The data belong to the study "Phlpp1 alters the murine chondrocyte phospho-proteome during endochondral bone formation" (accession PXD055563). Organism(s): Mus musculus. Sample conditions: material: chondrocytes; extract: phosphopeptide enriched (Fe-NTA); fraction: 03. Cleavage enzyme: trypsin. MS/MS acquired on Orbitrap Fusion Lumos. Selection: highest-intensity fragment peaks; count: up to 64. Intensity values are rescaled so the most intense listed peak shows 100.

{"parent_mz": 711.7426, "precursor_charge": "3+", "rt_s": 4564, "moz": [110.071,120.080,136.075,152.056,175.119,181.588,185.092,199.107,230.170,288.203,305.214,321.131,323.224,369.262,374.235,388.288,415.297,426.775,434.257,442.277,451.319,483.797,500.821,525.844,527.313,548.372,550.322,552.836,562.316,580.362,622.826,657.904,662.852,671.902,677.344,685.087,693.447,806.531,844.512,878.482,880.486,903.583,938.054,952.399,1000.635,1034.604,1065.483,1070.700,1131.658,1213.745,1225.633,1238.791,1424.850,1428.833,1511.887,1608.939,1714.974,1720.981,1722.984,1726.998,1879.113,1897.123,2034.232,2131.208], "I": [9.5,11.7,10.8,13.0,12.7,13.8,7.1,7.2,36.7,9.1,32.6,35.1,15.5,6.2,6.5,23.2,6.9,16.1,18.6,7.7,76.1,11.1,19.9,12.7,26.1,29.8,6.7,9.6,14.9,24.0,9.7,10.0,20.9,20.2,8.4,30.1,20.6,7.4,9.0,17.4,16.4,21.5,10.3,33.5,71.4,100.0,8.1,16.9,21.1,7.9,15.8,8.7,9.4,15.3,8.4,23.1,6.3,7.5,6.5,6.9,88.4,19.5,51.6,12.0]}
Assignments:
451.319 y1
580.362 y2
693.447 y3
806.531 y4
903.583 y5
1000.635 y6
500.821 y6++
369.262 b1++
426.775 b2++
483.797 b4++
671.902 b8-H3PO4++
550.322 int. PPLLE
305.214 tag ion
Suggested sequence: (tmtpro)-K(tmtpro)DGGS(ph)PPLLEK(tmtpro)
ID confidence: 99%
PTMs: a TMTpro tag on the N-terminus, a TMTpro tag on K1, phosphorylation on S5 and a TMTpro tag on K11
Precursor mass error: -0.2 ppm
Matched intensity: 26%
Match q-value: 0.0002
Protein match: BCL-6 corepressor (Bcor, Q8CGN4)
Taxon: Mus musculus
Stretches of unproven order: none